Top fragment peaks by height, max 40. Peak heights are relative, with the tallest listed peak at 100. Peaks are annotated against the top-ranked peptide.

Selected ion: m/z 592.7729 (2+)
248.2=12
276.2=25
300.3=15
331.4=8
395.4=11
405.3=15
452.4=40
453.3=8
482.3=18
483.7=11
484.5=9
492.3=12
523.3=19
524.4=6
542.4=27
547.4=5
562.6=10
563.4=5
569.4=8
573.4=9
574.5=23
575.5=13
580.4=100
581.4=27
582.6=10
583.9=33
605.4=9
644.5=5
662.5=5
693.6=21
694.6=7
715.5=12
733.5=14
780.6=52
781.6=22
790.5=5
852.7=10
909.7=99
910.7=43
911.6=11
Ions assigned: a2 248.2; b2 276.2; y3 395.4; b3 405.3; y4 452.4; y4 M+1 453.3; b4 492.3; y5 523.3; y5 M+1 524.4; y10^2 542.4; y6 580.4; y6 M+1 581.4; prec-H2O^2 583.9; b5 605.4; b6-H2O 644.5; b6 662.5; y7 693.6; y7 M+1 694.6; b7-H2O 715.5; b7 733.5; y8 780.6; y8 M+1 781.6; b8 790.5; y9 909.7; y9 M+1 910.7
Best match: TC[Propionamide]ESLGAGGYR [high, 90%]
Modifications: propionamide on C2 | Chemical formula: C48H77N15O18S | Calculated mass: 1183.5292 Da | Precursor error: +1.8 ppm | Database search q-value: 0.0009 | Order not fixed by the main ion series: G9-R11

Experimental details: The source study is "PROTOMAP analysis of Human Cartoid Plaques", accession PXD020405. Organism: Homo sapiens. The sample: material: carotid atherosclerotic plaque tissue; clinical group: carotid atherosclerosis; method: SDS-PAGE in-gel tryptic digest, label-free LC-MS/MS; fraction: gel band 2. enzyme=trypsin. Acquired with CID fragmentation. The fragment scans are low resolution (about ±0.5 m/z).